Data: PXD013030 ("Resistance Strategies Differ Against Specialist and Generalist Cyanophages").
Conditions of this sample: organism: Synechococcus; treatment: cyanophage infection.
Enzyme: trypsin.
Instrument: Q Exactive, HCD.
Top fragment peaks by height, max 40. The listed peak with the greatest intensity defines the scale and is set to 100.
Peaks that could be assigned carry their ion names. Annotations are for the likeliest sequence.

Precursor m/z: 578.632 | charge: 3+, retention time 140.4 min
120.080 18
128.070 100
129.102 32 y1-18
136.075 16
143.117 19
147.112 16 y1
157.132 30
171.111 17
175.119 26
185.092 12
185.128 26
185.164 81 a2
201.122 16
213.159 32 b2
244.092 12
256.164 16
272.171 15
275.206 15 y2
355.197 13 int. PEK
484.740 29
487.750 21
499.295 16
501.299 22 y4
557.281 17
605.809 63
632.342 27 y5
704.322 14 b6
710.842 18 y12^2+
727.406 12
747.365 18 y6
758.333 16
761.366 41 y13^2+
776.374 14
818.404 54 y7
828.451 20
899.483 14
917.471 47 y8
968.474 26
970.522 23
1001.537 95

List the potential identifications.
VLTTEC[Carbamidomethyl]IVADMPEKK
ID confidence: 99%

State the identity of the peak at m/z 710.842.
The ion at m/z 710.842 is y12^2+, corresponding to the last 12 residues (TECIVADMPEKK), charge 2+.

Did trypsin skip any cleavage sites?
Cleavage did not occur after K14; the total is 1.